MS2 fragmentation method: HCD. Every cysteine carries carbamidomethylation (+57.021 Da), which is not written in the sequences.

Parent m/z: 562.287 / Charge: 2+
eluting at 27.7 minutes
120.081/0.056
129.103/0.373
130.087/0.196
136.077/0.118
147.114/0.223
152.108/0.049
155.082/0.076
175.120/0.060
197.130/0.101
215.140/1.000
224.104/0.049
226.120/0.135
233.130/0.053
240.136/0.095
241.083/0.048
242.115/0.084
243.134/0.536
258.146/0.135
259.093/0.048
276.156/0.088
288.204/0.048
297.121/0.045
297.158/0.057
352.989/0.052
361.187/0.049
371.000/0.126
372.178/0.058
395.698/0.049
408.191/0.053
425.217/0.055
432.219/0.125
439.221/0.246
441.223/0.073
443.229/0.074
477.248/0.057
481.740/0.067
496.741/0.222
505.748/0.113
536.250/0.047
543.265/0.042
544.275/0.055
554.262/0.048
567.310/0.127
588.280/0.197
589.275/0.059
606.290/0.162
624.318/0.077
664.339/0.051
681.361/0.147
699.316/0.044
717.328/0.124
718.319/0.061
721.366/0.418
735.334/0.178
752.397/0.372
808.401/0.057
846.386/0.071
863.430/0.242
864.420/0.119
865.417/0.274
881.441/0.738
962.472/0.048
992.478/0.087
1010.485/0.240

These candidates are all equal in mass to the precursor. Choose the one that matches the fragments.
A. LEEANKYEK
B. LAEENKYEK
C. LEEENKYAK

Answer A: LEEANKYEK. b and y ion matches: 11 for A, 7 for B and 8 for C.

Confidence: high, 99%
Peak assignments:
y1-H2O+: 129.103
y1-NH3+: 130.087
imm. Y: 136.077
y1+: 147.114
a2+: 215.140
internal-EE-H2O: 241.083
b2+: 243.134
y2-H2O+: 258.146
internal-EE: 259.093
y2+: 276.156
b3+: 372.178
y7-H2O++: 432.219
y3+: 439.221
y7++: 441.223
internal-EANK: 443.229
internal-ANKY: 477.248
y8-H2O++: 496.741
y8++: 505.748
y5-NH3+: 664.339
y5+: 681.361
y6+: 752.397
y7-H2O+: 863.430
y7-NH3+: 864.420
y7+: 881.441
y8-H2O+: 992.478
y8+: 1010.485